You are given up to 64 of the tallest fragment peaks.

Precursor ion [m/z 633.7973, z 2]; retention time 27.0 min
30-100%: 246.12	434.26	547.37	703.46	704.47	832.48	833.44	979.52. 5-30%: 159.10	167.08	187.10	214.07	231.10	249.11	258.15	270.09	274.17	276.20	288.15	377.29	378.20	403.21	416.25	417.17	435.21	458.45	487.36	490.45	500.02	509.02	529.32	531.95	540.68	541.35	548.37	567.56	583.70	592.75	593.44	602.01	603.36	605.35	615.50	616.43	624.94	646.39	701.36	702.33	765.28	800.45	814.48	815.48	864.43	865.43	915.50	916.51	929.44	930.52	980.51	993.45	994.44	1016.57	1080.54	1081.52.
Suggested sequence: DATM[Oxidation]EGVLGTEK, confident
Share of listed intensity explained: 51%
Cleavages seen: 9 of 11
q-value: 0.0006
Observed mass: 1265.580 Da
Ions assigned: 276.20 = y2 +EK, 377.29 = y3 +T, 434.26 = y4 +G, 547.37 = y5 +L, 646.39 = y6 +V, 703.46 = y7 +G, 832.48 = y8 +E, 979.52 = y9 +M[Oxidation], 490.45 = y9++, 1080.54 = y10 +T, 187.10 = b2 +DA, 288.15 = b3 +T, 435.21 = b4 +M[Oxidation], 258.15 = y2-H2O, 416.25 = y4-H2O, 529.32 = y5-H2O, 814.48 = y8-H2O, 270.09 = b3-H2O, 417.17 = b4-H2O, 159.10 = a2, 624.94 = precursor-H2O++, 548.37 = y5 iso1, 704.47 = y7 iso1, 980.51 = y9 iso1, 1081.52 = y10 iso1

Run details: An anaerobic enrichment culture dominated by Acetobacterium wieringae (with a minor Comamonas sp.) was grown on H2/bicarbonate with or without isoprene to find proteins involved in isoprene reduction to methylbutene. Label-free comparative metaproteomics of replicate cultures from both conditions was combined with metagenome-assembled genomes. Recorded for this sample: organism: enrichment culture (Acetobacterium wieringae and Comamonas sp.); material: cells; medium: H2/bicarbonate minimal medium; treatment: isoprene; time: 10 days. The digestion used trypsin. The spectra come from Orbitrap Fusion Lumos, and fragmentation was by HCD. The fragment scans are low resolution (about ±0.5 m/z).